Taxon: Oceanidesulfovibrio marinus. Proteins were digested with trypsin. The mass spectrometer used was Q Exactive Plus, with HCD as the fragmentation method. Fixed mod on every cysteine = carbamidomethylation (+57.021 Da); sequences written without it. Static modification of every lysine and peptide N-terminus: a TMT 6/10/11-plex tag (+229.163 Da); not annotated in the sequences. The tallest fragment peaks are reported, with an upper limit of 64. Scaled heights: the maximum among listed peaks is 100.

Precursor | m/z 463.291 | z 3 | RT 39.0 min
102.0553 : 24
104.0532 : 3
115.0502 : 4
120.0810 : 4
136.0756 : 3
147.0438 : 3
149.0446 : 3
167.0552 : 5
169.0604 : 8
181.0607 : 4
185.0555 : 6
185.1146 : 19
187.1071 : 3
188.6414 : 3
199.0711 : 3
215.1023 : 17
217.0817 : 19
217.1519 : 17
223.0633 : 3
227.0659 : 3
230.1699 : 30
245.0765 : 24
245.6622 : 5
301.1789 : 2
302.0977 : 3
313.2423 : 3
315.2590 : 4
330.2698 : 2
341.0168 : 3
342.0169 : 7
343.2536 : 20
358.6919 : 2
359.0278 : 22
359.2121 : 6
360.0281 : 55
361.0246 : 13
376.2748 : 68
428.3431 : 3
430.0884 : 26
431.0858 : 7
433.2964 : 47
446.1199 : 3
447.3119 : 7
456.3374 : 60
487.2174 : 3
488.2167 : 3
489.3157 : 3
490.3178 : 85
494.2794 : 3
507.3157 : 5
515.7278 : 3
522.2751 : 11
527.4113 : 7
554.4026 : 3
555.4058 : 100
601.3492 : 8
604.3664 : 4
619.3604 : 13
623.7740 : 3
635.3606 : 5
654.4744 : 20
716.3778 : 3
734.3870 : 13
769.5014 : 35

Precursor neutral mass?
That works out to 1386.851 Da: (m/z − 1.00728) × 3.

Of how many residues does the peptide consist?
Residue count: 9.

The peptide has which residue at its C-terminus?
Lysine, K.

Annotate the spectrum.
y_1 at 376.2748, y_1²⁺ at 188.6414, y_2 at 433.2964, y_2²⁺ at 217.1519, y_3 at 490.3178, y_3²⁺ at 245.6622, y_4 at 619.3604, y_5 at 734.3870, b_1 at 343.2536, b_2 at 456.3374, b_3 at 555.4058, b_4 at 654.4744, b_5 at 769.5014, y_4-H2O at 601.3492, y_4-H2O²⁺ at 301.1789, y_5-H2O at 716.3778, y_5-H2O²⁺ at 358.6919, a_1 at 315.2590, a_2 at 428.3431, a_3 at 527.4113, GG internal at 115.0502, VD-CO internal at 187.1071, VD internal at 215.1023, DE-CO internal at 217.0817, DE-H2O internal at 227.0659, DE internal at 245.0765, DEG internal at 302.0977, immonium E at 102.0553, cleaved tag at 230.1699

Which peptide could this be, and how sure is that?
* LLVVDEGGK	99%